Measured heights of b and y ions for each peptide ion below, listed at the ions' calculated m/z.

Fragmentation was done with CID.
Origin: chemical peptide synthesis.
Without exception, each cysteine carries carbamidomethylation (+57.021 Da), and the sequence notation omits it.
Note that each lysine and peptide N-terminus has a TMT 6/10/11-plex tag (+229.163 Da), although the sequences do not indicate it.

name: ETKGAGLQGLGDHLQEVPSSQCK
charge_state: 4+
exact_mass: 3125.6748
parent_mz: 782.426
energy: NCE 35
mz: [376.276, 468.245, 517.779, 536.306, 574.990, 612.684, 622.374, 646.329, 650.885, 655.370, 664.365, 698.385, 707.427, 731.407, 751.397, 771.401, 793.451, 838.429, 861.981, 864.466, 917.809, 918.523, 935.482, 1034.550, 1047.073, 1096.607, 1163.593, 1291.651]
intensity: [2, 10, 1, 4, 11, 9, 2, 2, 1, 21, 2, 78, 2, 100, 4, 1, 11, 2, 7, 2, 2, 5, 45, 4, 5, 13, 2, 2]
ann: ["y1", "y6^2", "y7^2", "y2", "b13^3", "b14^3", "b8^2", "y9^2", "b9^2", "b15^3", "y3", "b16^3", "b10^2", "b17^3", "y4", "y11^2", "b12^2", "y5", "b13^2", "b21^3", "b22^3", "b14^2", "y6", "y7", "b16^2", "b17^2", "y8", "y9"]

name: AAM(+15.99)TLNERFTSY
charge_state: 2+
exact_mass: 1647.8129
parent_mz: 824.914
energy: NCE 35
mz: [269.113, 301.207, 370.161, 372.244, 517.229, 519.280, 565.777, 566.803, 620.328, 640.337, 673.330, 674.814, 690.861, 733.412, 734.377, 802.373, 847.455, 916.416, 976.497, 1029.500, 1130.548, 1132.598, 1277.583, 1279.667, 1348.620, 1380.714, 1467.746]
intensity: [7, 12, 3, 15, 5, 6, 18, 21, 9, 6, 44, 16, 66, 19, 100, 17, 6, 11, 21, 14, 24, 4, 6, 3, 12, 11, 1]
ann: ["y2", "b1", "y3", "b2", "y4", "b3", "y9^2", "b8^2", "b4", "b9^2", "y5", "y11^2", "b10^2", "b5", "b11^2", "y6", "b6", "y7", "b7", "y8", "y9", "b8", "y10", "b9", "y11", "b10", "b11"]

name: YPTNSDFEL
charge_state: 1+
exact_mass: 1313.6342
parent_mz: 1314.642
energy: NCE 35
mz: [393.234, 591.334, 705.377, 724.315, 792.409, 907.436, 922.415, 1054.504, 1183.547]
intensity: [11, 6, 10, 1, 10, 100, 52, 25, 74]
ann: ["b1", "b3", "b4", "y6", "b5", "b6", "y8", "b7", "b8"]

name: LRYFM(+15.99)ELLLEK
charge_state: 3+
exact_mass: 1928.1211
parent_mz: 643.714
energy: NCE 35
mz: [250.181, 253.163, 309.705, 331.713, 343.254, 366.247, 376.276, 405.247, 422.789, 478.765, 487.310, 499.355, 505.318, 543.286, 560.828, 599.828, 618.402, 634.362, 656.370, 712.912, 715.894, 731.486, 777.434, 793.944, 809.487, 844.570, 956.523, 973.613, 1085.565, 1198.649, 1311.733]
intensity: [3, 1, 7, 3, 13, 2, 59, 3, 3, 13, 13, 2, 74, 60, 3, 100, 90, 36, 82, 51, 3, 38, 23, 6, 1, 61, 6, 5, 3, 3, 5]
ann: ["b2^2", "y2^2", "y3^2", "b3^2", "b1", "y4^2", "y1", "b4^2", "y5^2", "b5^2", "y6^2", "b2", "y2", "b6^2", "y7^2", "b7^2", "y3", "y8^2", "b8^2", "b9^2", "y9^2", "y4", "b10^2", "y10^2", "b4", "y5", "b5", "y6", "b6", "b7", "b8"]

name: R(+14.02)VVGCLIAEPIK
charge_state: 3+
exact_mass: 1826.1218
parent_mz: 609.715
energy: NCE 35
mz: [293.710, 376.276, 393.750, 408.242, 450.292, 464.784, 489.360, 499.355, 521.326, 556.844, 586.413, 598.424, 621.366, 669.892, 714.428, 715.455, 726.434, 786.492, 815.476, 899.576, 928.560, 1041.644, 1112.681, 1241.724]
intensity: [20, 22, 1, 5, 3, 27, 8, 2, 69, 73, 85, 3, 100, 6, 1, 13, 5, 21, 3, 2, 6, 4, 4, 5]
ann: ["y3^2", "y1", "y5^2", "b5^2", "y6^2", "b6^2", "y2", "b2", "b7^2", "b8^2", "y3", "b3", "b9^2", "b10^2", "y11^2", "y4", "b11^2", "y5", "b5", "y6", "b6", "b7", "b8", "b9"]

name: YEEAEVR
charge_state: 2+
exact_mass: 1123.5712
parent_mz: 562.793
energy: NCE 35
mz: [175.119, 274.187, 393.234, 474.267, 522.276, 603.310, 651.319, 722.356, 732.352, 851.398, 950.467]
intensity: [7, 64, 4, 17, 11, 6, 20, 13, 4, 100, 12]
ann: ["y1", "y2", "b1", "y4", "b2", "y5", "b3", "b4", "y6", "b5", "b6"]